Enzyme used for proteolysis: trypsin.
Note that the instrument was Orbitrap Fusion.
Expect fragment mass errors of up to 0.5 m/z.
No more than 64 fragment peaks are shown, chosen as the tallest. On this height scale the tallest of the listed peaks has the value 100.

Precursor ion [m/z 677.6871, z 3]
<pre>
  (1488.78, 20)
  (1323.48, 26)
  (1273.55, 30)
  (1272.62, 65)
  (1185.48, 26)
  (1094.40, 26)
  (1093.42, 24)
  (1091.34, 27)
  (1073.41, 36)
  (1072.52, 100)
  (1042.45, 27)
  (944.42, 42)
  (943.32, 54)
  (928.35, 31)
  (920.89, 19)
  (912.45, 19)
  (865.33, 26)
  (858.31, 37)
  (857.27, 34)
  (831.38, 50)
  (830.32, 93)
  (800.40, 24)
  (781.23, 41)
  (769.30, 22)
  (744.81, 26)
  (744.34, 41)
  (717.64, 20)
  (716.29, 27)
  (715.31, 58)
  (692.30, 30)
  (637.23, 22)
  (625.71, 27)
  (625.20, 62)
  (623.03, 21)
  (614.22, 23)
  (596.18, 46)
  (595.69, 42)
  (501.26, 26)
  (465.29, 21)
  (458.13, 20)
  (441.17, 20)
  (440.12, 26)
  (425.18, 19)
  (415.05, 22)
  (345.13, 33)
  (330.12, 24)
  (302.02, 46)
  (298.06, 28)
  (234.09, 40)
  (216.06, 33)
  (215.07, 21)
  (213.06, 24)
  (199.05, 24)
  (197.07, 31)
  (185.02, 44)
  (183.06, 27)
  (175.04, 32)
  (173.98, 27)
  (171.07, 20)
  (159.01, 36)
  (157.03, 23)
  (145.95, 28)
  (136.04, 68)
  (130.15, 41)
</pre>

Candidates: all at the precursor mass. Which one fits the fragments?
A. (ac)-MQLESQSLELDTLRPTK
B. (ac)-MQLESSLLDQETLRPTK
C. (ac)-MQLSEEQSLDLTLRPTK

A
Matches among the b and y ions: 15 for A, 12 for B and 9 for C.

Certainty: confident
Peaks accounted for:
145.95 → a1
173.98 → b1
302.02 → b2
345.13 → y3
415.05 → b3
425.18 → y11(3+)
501.26 → y4
637.23 → y11(2+)
692.30 → y12-17(2+) or y12-18(2+)
715.31 → y6
716.29 → y6 isotope
744.34 → y13(2+)
830.32 → y7
831.38 → y7 isotope
865.33 → y15(2+)
920.89 → y16-17(2+) or y16-18(2+)
943.32 → b16(2+) or y8
1072.52 → y9
1073.41 → y9 isotope
1185.48 → y10
1272.62 → y11
1273.55 → y11 isotope